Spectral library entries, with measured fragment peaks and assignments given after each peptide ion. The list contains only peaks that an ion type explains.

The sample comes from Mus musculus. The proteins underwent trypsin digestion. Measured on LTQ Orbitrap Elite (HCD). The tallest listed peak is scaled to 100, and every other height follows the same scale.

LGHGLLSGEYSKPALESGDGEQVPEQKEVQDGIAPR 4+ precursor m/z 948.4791
-----
136.076 | 13.06 "imm. Y"
169.097 | 15.53 "int. PA"
175.119 | 15.55 "y_1"
195.087 | 15.06 "int. GH"
216.135 | 18.75 "int. SK"
272.172 | 18.48 "y_2"
308.172 | 37.01 "b_3"
343.209 | 14.16 "y_3"
355.160 | 15.91 "int. PEQ"
365.193 | 22.97 "b_4"
411.221 | 11.71 "int. PALE"
421.256 | 9.82 "int. HGLL"
478.278 | 37.23 "b_5"
483.259 | 9.77 "int. PEQK"
513.314 | 71.09 "y_5"
591.360 | 22.86 "b_6"
612.316 | 9.97 "y_11-NH3(2+)"
620.838 | 9.04 "y_11(2+)"
628.342 | 13.57 "y_6"
678.392 | 14.93 "b_7"
711.371 | 8.16 "int. PEQKEV"
733.884 | 54.64 "y_13(2+)"
735.402 | 8.29 "b_8"
756.400 | 21.59 "y_7"
855.468 | 19.73 "y_8"
864.454 | 21.69 "b_9"
940.472 | 18.05 "y_17(2+)"
984.495 | 32.52 "y_9"
1026.515 | 16.13 "y_19(2+)"
1070.013 | 14.79 "y_20(2+)"
1096.550 | 11.15 "b_11-H2O"
1112.595 | 17.16 "y_10"
1114.547 | 26.73 "b_11"
1240.671 | 11.18 "y_11"
1275.121 | 30.15 "y_24(2+)"
1275.624 | 67.58 "y_24(2+) M+1"
1466.754 | 100.00 "y_13"
-----
How sure: 0.99

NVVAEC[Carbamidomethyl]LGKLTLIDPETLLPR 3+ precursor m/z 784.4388
-----
175.119 | 7.48 "y_1"
183.149 | 8.56 "int. LP-CO"
186.124 | 59.72 "a_2"
197.128 | 5.69 "int. LT-H2O"
211.144 | 5.75 "int. LP"
214.119 | 38.23 "b_2"
215.139 | 6.32 "int. LT"
227.103 | 8.45 "int. PE"
272.172 | 17.41 "y_2"
274.120 | 8.51 "int. C[Carbamidomethyl]L"
313.187 | 19.09 "b_3"
385.255 | 7.81 "y_3"
413.245 | 25.93 "y_7(2+)"
486.253 | 5.78 "b_9(2+)"
584.312 | 16.41 "b_11-H2O(2+)"
599.389 | 15.26 "y_5"
728.426 | 7.97 "y_6"
825.484 | 100.00 "y_7"
940.510 | 38.62 "y_8"
954.473 | 8.54 "b_9-NH3"
1020.063 | 9.94 "y_18(2+)"
1020.568 | 14.32 "y_18(2+) M+1"
1053.594 | 22.36 "y_9"
1069.596 | 16.65 "y_19(2+)"
1084.579 | 7.46 "b_10"
1166.679 | 7.01 "y_10"
1185.631 | 8.39 "b_11"
1267.718 | 11.18 "y_11"
1298.714 | 5.82 "b_12"
1380.823 | 5.57 "y_12"
-----
How sure: 0.99